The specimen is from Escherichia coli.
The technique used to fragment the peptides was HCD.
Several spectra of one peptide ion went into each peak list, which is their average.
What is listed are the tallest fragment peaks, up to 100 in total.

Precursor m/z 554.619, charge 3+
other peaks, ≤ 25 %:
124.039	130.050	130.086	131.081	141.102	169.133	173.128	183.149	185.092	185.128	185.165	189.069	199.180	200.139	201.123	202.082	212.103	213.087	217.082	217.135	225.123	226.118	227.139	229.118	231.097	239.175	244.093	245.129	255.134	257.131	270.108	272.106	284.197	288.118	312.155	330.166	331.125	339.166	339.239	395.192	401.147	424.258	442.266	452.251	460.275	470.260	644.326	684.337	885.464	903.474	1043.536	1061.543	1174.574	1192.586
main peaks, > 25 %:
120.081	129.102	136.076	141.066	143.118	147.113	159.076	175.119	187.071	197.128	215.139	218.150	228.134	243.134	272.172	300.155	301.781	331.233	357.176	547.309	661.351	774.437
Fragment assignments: 147.113 y1 +K | 218.150 y2 +A | 331.233 y3 +L | 460.275 y4 +E | 547.309 y5 +S | 661.351 y6 +N | 774.437 y7 +L | 903.474 y8 +E | 1061.543 y10 +GT | 1192.586 y11 +M | 187.071 b2 +GE | 300.155 b3 +L | 357.176 b4 +G | 470.260 b5 +I | 129.102 y1-H2O | 130.086 y1-NH3 | 200.139 y2-H2O | 201.123 y2-NH3 | 442.266 y4-H2O | 644.326 y6-NH3 | 885.464 y8-H2O | 1043.536 y10-H2O | 1174.574 y11-H2O | 339.166 b4-H2O | 159.076 a2 | 185.128 internal LA | 189.069 internal MG | 202.082 internal NS | 213.087 internal TE-H2O | 215.139 internal EL-CO | 217.082 internal SE | 217.135 internal IM-CO | 225.123 internal EL-H2O | 228.134 internal LN | 231.097 internal TE | 243.134 internal EL | 245.129 internal IM | 270.108 internal GTE-H2O | 284.197 internal LGI | 288.118 internal GTE | 312.155 internal SEL-H2O | 330.166 internal SEL | 331.125 internal NSE
Candidates, best first:
- GELGIMGTELNSELAK 99%
Elemental formula: C70H120N18O26S
Intensity explained: 65%
Organism: Escherichia coli
Order taken from the database: G1-E2, G7-T8